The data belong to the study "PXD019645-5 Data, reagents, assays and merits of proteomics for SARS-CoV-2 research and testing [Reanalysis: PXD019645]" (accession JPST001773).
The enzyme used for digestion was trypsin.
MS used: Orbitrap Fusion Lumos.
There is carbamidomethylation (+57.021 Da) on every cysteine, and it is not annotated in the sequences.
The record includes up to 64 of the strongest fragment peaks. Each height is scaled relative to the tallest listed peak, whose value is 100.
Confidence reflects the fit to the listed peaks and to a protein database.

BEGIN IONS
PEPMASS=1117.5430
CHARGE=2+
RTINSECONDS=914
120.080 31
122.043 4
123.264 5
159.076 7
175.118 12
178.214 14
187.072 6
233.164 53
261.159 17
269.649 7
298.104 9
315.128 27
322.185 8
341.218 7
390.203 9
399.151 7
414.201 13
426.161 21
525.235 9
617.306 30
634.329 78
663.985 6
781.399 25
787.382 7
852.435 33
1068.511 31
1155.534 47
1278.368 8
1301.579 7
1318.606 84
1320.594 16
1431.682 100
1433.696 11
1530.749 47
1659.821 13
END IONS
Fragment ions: 120.080 (immonium F) | 159.076 (internal-DA-CO) | 175.118 (y1) | 187.072 (internal-DA) | 233.164 (a2) | 261.159 (b2) | 315.128 (internal-DAQ) | 322.185 (y2) | 341.218 (internal-QVL) | 390.203 (b3) | 617.306 (y5-NH3) | 634.329 (y5) | 781.399 (y6) | 852.435 (y7) | 1068.511 (y9) | 1155.534 (y10) | 1301.579 (y11-NH3) | 1318.606 (y11) | 1431.682 (y12) | 1530.749 (y13)
Putative IDs:
1) FIEDAQVLYSSEAFPTNFR | 0.99
Calculated mass: 2233.0691 Da
Precursor mass error: +1.0 ppm
Backbone bonds with an ion: 12 of 18
Observed mass: 2233.071 Da